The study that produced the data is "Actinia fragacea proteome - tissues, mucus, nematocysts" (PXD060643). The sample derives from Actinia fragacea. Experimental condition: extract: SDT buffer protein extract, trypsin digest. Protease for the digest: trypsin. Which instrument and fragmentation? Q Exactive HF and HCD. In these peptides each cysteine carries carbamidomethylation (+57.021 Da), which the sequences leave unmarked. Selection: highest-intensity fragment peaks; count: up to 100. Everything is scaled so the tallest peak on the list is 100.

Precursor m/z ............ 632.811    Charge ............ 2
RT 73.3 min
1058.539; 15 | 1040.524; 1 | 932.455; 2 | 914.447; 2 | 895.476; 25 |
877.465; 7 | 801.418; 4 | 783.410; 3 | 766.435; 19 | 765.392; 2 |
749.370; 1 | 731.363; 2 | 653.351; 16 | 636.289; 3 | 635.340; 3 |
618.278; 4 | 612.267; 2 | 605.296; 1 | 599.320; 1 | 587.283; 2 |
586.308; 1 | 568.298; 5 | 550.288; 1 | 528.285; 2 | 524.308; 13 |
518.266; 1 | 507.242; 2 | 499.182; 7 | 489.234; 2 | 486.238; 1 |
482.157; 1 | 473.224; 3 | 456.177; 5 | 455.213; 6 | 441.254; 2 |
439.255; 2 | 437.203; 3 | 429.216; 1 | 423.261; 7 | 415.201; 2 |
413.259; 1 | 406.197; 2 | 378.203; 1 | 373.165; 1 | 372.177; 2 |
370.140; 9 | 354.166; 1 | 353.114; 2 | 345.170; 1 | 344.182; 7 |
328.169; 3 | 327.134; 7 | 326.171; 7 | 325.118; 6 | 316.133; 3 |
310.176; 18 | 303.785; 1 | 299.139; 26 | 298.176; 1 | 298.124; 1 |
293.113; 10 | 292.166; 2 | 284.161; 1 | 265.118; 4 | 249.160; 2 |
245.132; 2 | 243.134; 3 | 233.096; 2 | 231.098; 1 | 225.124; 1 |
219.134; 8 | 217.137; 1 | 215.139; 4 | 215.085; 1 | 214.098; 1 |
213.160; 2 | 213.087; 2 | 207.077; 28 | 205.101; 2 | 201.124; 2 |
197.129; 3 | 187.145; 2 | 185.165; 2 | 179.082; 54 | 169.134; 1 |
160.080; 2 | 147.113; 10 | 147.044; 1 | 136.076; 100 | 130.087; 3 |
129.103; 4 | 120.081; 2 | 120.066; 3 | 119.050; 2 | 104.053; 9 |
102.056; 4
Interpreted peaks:
147.113,y1 +K
310.176,y2 +Y
423.261,y3 +L
524.308,y4 +T
653.351,y5 +E
766.435,y6 +I
895.476,y7 +E
1058.539,y8 +Y
207.077,b1 +[+43.0058]-Y
370.140,b2 +Y
499.182,b3 +E
612.267,b4 +I
129.103,y1-H2O
130.087,y1-NH3
292.166,y2-H2O
635.340,y5-H2O
877.465,y7-H2O
1040.524,y8-H2O
179.082,a1
187.145,internal TL-CO
197.129,internal TL-H2O
213.087,internal ET-H2O
215.139,internal TL
225.124,internal EI-H2O
231.098,internal ET
243.134,internal EI
265.118,internal YE-CO
293.113,internal YE
326.171,internal IET-H2O
344.182,internal IET
354.166,internal EIE-H2O
372.177,internal EIE
378.203,internal TLY
406.197,internal YEI
473.224,internal EIET
507.242,internal ETLY
102.056,imm(E)
136.076,imm(Y)
Potential peptides:
#1 [+43.0058]-YYEIETLYK, 0.80
Precursor neutral mass: 1263.607 Da